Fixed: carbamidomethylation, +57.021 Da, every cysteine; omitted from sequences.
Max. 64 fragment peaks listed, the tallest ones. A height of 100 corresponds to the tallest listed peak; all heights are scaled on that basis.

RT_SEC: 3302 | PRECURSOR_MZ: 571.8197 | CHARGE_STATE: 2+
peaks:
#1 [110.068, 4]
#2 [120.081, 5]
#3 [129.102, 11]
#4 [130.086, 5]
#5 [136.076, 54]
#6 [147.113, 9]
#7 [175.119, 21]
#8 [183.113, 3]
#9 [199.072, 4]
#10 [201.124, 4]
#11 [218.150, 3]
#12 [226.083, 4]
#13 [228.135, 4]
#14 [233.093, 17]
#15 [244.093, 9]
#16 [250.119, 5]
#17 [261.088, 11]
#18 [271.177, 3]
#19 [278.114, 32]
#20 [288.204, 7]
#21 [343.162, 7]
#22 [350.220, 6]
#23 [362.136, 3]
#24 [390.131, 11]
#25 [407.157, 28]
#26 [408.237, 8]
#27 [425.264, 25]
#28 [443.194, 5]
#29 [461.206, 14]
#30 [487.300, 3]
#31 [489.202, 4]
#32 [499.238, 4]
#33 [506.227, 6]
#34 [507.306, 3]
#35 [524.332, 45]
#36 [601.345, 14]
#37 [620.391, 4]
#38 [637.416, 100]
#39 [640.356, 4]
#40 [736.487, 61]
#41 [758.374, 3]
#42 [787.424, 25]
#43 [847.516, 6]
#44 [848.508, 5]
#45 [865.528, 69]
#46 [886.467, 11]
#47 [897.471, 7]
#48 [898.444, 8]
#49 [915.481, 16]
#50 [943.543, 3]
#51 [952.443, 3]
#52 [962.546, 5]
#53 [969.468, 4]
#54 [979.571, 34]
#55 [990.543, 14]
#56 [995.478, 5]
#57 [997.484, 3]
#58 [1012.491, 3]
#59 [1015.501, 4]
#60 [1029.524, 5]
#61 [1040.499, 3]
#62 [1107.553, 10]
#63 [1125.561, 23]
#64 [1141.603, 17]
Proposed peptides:
#1 YNEVIVHLR | 99%
Modifications: none; Chemical formula: C52H83N15O14; Mass error: +0.4 ppm; Share of listed intensity explained: 67%; Observed mass: 1141.625 Da
Fragment annotation: y1 = 175.119, y2 = 288.204, y3 = 425.264, y4 = 524.332, y5 = 637.416, y6 = 736.487, y7 = 865.528, y8 = 979.571, b2 = 278.114, b3 = 407.157, b4 = 506.227, y2-NH3 = 271.177, y3-NH3 = 408.237, y4-NH3 = 507.306, y5-NH3 = 620.391, y7-H2O = 847.516, y7-NH3 = 848.508, y8-NH3 = 962.546, b2-NH3 = 261.088, b3-NH3 = 390.131, b4-NH3 = 489.202, a2 = 250.119, int NE-H2O = 226.083, int NE = 244.093, int NEV = 343.162, int IVH = 350.220, immonium Y = 136.076
Likely also present: LNQWNNVVR/2 at m/z 571.81, with b2 = 228.135, y4 = 487.300, y5 = 601.345, y6 = 787.424, y7 = 915.481, y8 = 1029.524

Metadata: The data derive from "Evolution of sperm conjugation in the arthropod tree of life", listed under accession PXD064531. Conditions of this sample: organism: Cuerna striata; material: spermatostyles (pooled from several males); extract: SDS-PAGE gel slice, in-gel tryptic digest; fraction: gel slice 3. Proteolysis: trypsin. Data were collected on Orbitrap Fusion Lumos.